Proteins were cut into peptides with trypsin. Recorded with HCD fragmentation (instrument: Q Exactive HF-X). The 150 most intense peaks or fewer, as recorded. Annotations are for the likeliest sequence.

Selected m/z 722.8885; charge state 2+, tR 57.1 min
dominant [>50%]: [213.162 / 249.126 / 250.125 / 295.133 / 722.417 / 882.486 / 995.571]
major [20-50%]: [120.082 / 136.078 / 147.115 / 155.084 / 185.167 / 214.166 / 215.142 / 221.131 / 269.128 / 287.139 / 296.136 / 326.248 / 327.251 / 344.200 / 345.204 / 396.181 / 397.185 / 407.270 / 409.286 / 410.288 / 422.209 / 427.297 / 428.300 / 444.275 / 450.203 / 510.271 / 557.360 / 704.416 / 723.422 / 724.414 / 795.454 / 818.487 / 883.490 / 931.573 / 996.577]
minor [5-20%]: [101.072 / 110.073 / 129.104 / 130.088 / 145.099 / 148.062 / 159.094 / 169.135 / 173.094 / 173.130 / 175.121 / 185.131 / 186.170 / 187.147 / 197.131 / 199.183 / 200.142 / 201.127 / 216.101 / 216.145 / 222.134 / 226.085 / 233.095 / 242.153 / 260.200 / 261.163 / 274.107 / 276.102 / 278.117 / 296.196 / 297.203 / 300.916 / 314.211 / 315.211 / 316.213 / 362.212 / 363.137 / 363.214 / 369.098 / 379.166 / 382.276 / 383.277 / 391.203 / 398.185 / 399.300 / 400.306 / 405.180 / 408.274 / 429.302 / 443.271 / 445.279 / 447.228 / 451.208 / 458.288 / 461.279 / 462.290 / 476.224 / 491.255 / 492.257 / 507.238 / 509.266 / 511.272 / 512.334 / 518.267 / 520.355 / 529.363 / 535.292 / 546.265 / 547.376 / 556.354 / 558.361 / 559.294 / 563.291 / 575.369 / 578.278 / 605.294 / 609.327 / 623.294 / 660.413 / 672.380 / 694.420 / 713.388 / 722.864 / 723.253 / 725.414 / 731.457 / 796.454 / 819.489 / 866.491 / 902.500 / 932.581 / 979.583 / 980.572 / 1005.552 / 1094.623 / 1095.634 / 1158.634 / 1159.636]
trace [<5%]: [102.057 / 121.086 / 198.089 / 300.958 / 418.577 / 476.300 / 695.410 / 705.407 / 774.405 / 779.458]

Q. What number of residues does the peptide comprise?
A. Number of residues: 13.

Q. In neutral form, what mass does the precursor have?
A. 1443.762 Da, obtained as 2 × (m/z − 1.00728).

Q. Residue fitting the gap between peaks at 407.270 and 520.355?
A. Delta = 113.085; match: leucine or isoleucine (L/I) (residue mass 113.084).

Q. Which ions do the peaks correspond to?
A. 147.115 y1 +K, 260.200 y2 +L, 407.270 y3 +F, 520.355 y4 +I, 795.454 y7 +AGM[Oxidation], 882.486 y8 +S, 995.571 y9 +L, 1158.634 y10 +Y, 173.094 b2 +AT, 287.139 b3 +N, 450.203 b4 +Y, 563.291 b5 +L, 129.104 y1-H2O, 130.088 y1-NH3, 660.413 y6-CH4SO, 731.457 y7-CH4SO, 818.487 y8-CH4SO, 931.573 y9-CH4SO, 155.084 b2-H2O, 269.128 b3-H2O, 546.265 b5-NH3, 145.099 a2, 422.209 a4, 535.292 a5, 198.089 internal SAG-H2O, 216.101 internal SAG, 363.137 internal SAGM[Oxidation], 379.166 internal TNY, 391.203 internal NYL, 120.082 imm F, 136.078 imm Y, 121.086 imm F isotope, 408.274 y3 isotope, 451.208 b4 isotope, 796.454 y7 isotope, 819.489 y8-CH4SO isotope, 883.490 y8 isotope, 932.581 y9-CH4SO isotope, 996.577 y9 isotope, 1159.636 y10 isotope

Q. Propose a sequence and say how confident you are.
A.
1. ATNYLSAGM[Oxidation]IFLK [0.99]

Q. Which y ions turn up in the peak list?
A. y1, y2, y3, y4, y7, y8, y9 and y10.

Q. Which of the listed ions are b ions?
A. b2, b3, b4 and b5.

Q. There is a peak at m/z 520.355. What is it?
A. m/z 520.355 is identified as y4, representing the last 4 residues (IFLK), charge 1+.

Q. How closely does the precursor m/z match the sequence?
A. Calculated m/z: 722.8789; error: +13.3 ppm.